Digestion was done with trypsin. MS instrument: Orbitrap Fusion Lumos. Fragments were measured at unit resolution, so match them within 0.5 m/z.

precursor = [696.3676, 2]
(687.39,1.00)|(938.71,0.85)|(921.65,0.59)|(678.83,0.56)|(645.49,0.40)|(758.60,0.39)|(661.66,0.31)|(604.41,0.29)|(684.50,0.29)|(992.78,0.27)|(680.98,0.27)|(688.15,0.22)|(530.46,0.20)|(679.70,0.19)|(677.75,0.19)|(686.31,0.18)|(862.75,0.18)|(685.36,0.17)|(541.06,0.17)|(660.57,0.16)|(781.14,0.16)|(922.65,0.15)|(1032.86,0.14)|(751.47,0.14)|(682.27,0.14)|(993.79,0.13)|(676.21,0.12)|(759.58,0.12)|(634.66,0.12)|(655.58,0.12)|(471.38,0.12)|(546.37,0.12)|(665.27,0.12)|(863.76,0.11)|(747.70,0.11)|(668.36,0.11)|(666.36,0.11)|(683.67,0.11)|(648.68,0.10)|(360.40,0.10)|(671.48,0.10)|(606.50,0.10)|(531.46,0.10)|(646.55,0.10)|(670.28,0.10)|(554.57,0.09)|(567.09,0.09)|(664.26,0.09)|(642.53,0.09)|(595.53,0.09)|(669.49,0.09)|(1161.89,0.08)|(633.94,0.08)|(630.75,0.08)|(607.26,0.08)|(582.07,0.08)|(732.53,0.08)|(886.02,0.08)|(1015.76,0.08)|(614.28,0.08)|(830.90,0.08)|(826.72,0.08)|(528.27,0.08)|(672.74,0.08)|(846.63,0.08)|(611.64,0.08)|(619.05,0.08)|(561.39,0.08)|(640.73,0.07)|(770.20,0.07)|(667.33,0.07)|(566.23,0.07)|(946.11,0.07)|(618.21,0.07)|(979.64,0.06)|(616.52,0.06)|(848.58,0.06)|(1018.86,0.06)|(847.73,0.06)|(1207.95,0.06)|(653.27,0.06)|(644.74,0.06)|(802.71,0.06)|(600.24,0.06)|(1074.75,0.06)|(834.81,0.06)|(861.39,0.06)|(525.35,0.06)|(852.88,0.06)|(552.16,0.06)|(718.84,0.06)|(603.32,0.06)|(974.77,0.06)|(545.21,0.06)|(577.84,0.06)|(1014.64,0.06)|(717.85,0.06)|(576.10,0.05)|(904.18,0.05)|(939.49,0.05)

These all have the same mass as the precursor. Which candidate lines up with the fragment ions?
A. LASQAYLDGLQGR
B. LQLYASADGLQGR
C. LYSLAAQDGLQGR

A (LASQAYLDGLQGR). b and y ions matched in the spectrum: 13 for A, 8 for B and 7 for C.

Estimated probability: 0.99
Peaks accounted for:
y3 360.40
y5 530.46
y6 645.49
y7 758.60
y8 921.65
y9 992.78
b5 471.38
b7 747.70
b6-H2O 616.52
b10-H2O 1014.64
a6 606.50
p-H2O²⁺ 687.39
y5 iso1 531.46
y6 iso1 646.55
y7 iso1 759.58
y8 iso1 922.65
y9 iso1 993.79